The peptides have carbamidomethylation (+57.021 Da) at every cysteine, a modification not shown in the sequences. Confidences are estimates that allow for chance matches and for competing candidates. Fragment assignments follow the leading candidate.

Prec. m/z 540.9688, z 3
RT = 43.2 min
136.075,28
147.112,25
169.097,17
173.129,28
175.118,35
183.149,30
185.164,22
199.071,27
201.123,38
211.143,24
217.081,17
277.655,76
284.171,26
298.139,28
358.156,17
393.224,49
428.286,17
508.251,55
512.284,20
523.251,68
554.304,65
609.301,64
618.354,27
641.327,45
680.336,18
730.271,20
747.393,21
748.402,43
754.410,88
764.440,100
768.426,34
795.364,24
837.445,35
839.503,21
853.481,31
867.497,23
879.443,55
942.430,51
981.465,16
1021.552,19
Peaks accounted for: y1 +K (147.112), y2 +H (284.171), y4 +DL (512.284), y5 +E (641.327), y6 +L (754.410), y7 +V (853.481), y9 +PA (1021.552), b7 (768.426), b8 +V (867.497), a8 (839.503)
Peptide: LKQETPAVLEDLHK
Match probability: 99%
Mods: none; Elemental formula: C72H121N19O23; Theoretical neutral mass: 1619.8883 Da; Share of listed intensity explained: 23%; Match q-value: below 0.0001; Source protein: Polyamine-transporting ATPase 13A3 (ATP13A3, Q9H7F0); Location: 726-739; Organism: Homo sapiens; Observed mass: 1619.885 Da; Residues whose order the peaks leave open: L1-T5, P6-A7, D11-L12
Probably co-isolated: VIGHYAGEDATDAFR, charge 3, m/z 541.26; its peaks: y1 (175.118), y3 (393.224), y4 (508.251), y5 (609.301), y6 (680.336), y7 (795.364), b9 (942.430)

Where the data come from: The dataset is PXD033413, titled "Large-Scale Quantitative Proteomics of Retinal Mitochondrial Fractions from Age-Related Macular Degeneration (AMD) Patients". organism=Homo sapiens. Conditions of this sample: material: retinal pigment epithelium, organelle-enriched fraction; clinical group: no AMD (Minnesota Grading System stage 1). Protein cleavage by trypsin. Instrument for these spectra: Orbitrap Fusion Lumos.